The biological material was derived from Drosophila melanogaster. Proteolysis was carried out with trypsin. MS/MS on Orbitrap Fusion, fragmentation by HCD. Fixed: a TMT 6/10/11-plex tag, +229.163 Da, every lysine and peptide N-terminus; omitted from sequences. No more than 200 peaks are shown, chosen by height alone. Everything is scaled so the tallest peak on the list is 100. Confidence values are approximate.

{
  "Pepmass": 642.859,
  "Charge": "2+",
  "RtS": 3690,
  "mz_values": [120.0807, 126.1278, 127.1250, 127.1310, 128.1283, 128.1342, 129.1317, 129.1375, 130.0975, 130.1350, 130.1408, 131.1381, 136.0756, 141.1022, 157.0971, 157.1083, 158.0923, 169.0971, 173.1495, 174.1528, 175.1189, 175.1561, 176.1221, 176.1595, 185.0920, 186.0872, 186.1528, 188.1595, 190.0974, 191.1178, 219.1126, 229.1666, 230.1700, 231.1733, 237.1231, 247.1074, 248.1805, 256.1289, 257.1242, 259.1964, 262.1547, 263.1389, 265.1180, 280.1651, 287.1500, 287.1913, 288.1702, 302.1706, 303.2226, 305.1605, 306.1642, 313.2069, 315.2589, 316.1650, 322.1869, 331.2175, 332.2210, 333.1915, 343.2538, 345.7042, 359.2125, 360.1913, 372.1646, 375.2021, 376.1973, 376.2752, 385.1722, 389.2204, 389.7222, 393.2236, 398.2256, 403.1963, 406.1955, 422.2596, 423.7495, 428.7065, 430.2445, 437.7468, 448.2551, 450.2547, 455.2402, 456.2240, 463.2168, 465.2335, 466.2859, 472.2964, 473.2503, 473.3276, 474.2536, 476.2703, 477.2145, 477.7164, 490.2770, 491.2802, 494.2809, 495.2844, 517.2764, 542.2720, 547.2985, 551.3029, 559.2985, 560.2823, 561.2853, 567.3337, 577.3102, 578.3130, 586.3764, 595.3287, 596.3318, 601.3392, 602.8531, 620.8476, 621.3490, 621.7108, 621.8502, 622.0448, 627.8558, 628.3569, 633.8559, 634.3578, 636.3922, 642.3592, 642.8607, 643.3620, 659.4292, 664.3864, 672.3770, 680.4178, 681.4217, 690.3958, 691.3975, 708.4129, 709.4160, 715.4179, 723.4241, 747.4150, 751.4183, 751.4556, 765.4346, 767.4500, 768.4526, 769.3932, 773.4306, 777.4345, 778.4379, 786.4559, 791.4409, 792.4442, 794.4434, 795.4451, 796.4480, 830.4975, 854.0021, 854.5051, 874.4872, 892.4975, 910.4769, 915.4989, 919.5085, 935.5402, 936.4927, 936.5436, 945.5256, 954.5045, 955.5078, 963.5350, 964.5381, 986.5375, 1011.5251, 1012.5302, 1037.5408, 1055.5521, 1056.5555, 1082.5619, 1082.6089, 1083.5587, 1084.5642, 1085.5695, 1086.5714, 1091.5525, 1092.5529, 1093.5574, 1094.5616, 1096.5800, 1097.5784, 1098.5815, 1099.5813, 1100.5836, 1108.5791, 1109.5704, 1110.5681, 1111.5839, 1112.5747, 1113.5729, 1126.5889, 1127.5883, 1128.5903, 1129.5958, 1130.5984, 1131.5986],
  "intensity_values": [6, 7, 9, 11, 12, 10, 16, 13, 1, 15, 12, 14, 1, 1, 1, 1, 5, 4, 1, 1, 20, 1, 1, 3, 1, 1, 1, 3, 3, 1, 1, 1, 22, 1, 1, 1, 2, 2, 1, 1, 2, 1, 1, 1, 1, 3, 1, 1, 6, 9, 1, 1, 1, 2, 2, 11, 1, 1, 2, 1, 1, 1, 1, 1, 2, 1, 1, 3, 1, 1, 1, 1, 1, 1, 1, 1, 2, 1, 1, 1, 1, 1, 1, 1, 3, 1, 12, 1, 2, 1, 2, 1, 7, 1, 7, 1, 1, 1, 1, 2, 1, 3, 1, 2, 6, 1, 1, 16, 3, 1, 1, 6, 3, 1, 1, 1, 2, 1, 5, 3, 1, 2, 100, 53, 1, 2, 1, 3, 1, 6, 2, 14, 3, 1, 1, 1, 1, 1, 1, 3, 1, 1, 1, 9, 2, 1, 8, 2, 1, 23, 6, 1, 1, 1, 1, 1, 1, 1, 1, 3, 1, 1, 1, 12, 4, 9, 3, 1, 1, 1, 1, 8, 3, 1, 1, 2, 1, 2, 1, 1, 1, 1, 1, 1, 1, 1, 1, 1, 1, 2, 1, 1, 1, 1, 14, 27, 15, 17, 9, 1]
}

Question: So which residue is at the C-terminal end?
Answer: Arginine, symbol R.

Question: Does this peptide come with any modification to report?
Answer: None to report.

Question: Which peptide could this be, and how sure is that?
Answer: TYTLSPAFR, 0.99

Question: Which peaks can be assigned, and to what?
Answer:
  120.0807 F immonium
  126.1278 reporter ion
  127.1250 reporter ion
  127.1310 reporter ion
  128.1283 reporter ion
  128.1342 reporter ion
  129.1317 reporter ion
  129.1375 reporter ion
  130.1350 reporter ion
  130.1408 reporter ion
  131.1381 reporter ion
  136.0756 Y immonium
  141.1022 internal PA-CO
  157.0971 internal SP-CO
  157.1083 y(1)-H2O
  158.0923 y(1)-NH3
  169.0971 internal PA
  175.1189 y(1)
  176.1221 y(1) 13C
  185.0920 internal SP
  191.1178 internal AF-CO
  219.1126 internal AF
  230.1700 intact tag
  231.1733 intact tag 13C
  237.1231 internal YT-CO
  247.1074 internal YT-H2O
  256.1289 internal SPA
  265.1180 internal YT
  302.1706 internal TLS
  303.2226 a(1)
  305.1605 y(2)-NH3
  306.1642 y(2)-NH3 13C
  316.1650 internal PAF
  322.1869 y(2)
  331.2175 b(1)
  332.2210 b(1) 13C
  345.7042 y(6)²⁺
  376.1973 y(3)-NH3
  393.2236 y(3)
  403.1963 internal SPAF
  465.2335 internal YTLS
  466.2859 a(2)
  473.2503 y(4)-NH3
  474.2536 y(4)-NH3 13C
  476.2703 b(2)-H2O
  490.2770 y(4)
  491.2802 y(4) 13C
  494.2809 b(2)
  495.2844 b(2) 13C
  559.2985 y(5)-H2O
  560.2823 y(5)-NH3
  561.2853 y(5)-NH3 13C
  567.3337 a(3)
  577.3102 y(5)
  578.3130 y(5) 13C
  595.3287 b(3)
  596.3318 b(3) 13C
  633.8559 parent-H2O²⁺
  634.3578 parent-H2O²⁺ 13C
  642.8607 parent²⁺
  643.3620 parent²⁺ 13C
  672.3770 y(6)-H2O
  680.4178 a(4)
  681.4217 a(4) 13C
  690.3958 y(6)
  691.3975 y(6) 13C
  708.4129 b(4)
  709.4160 b(4) 13C
  767.4500 a(5)
  768.4526 a(5) 13C
  773.4306 y(7)-H2O
  777.4345 b(5)-H2O
  778.4379 b(5)-H2O 13C
  791.4409 y(7)
  792.4442 y(7) 13C
  795.4451 b(5)
  796.4480 b(5) 13C
  874.4872 b(6)-H2O
  892.4975 b(6)
  935.5402 a(7)
  936.4927 y(8)-H2O
  936.5436 a(7) 13C
  945.5256 b(7)-H2O
  954.5045 y(8)
  955.5078 y(8) 13C
  963.5350 b(7)
  964.5381 b(7) 13C

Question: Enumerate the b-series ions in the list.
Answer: b1, b2, b3, b4, b5, b6 and b7.

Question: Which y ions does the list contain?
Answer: y1, y2, y3, y4, y5, y6, y7 and y8.

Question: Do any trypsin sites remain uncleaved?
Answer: No site was missed.